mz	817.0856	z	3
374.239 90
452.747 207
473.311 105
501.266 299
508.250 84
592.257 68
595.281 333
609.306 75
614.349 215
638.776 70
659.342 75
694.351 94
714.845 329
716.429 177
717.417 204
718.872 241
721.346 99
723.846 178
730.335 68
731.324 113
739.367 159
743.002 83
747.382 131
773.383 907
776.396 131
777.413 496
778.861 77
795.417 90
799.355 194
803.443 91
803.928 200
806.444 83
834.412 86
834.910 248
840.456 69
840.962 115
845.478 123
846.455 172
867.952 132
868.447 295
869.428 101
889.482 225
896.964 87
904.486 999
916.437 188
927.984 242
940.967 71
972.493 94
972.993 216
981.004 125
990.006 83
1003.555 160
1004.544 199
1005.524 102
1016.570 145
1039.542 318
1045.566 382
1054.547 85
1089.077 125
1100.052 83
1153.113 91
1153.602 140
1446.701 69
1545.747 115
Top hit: EAAAGPMAGILAYTEVPLVSADFR
Match probability: 90%
Modifications: none
Chemical formula: C110H173N27O34S
Bonds covered: 5 of 23
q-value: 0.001
Order not shown by the fragments: E1-E15, P17-L18, A21-R24
Annotation: y8++ at 452.747 | y4 at 508.250 | y5 at 595.281 | y6 at 694.351 | y8 at 904.486 | y9 at 1003.555 | b15 at 1446.701 | b16 at 1545.747

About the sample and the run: Proteins were proteolysed with trypsin. Acquisition details: instrument LTQ Orbitrap Velos, fragmentation CID.